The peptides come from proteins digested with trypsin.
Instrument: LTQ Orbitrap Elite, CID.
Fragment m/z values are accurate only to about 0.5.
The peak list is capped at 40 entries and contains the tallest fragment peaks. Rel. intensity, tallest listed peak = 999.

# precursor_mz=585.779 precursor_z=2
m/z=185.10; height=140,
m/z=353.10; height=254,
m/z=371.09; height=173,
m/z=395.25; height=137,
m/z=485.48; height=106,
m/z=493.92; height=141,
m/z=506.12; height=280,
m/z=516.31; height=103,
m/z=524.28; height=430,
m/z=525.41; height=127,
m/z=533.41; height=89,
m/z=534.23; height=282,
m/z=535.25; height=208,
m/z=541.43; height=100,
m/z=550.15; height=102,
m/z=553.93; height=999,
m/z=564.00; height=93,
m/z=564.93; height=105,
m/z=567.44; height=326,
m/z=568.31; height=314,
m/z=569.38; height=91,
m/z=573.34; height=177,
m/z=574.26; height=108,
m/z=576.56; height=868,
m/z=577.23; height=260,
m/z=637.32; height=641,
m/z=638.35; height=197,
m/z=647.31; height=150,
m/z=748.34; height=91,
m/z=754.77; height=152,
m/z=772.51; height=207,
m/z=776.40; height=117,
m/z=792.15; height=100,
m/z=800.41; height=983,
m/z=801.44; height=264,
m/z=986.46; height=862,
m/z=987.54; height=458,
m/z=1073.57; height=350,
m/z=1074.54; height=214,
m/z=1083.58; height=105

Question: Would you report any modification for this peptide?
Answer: The answer is yes: oxidation on M7.

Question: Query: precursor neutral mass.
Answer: Using (m/z − 1.00728) × 2, the mass is 1169.543 Da.

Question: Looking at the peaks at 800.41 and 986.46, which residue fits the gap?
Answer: Taking the difference yields 186.05, in agreement with tryptophan (W), residue mass 186.08.

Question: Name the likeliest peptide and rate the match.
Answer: PSWYIEM[Oxidation]TK, firm

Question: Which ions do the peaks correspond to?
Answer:
| m/z | ion |
|---|---|
| 395.25 | y3 |
| 524.28 | y4 |
| 637.32 | y5 |
| 800.41 | y6 |
| 986.46 | y7 |
| 493.92 | y7 2+ |
| 1073.57 | y8 |
| 185.10 | b2 |
| 371.09 | b3 |
| 534.23 | b4 |
| 647.31 | b5 |
| 776.40 | b6 |
| 353.10 | b3-H2O |
| 516.31 | b4-H2O |
| 748.34 | a6 |
| 576.56 | precursor-H2O 2+ |
| 525.41 | y4 iso1 |
| 638.35 | y5 iso1 |
| 801.44 | y6 iso1 |
| 987.54 | y7 iso1 |
| 1074.54 | y8 iso1 |

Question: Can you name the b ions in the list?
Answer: b2, b3, b4, b5 and b6.

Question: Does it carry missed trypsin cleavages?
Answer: Count: 0.

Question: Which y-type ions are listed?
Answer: y3, y4, y5, y6, y7 and y8.

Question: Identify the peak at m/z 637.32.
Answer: m/z 637.32 is assigned as y5, that is, the last 5 residues (IEMTK), charge 1+.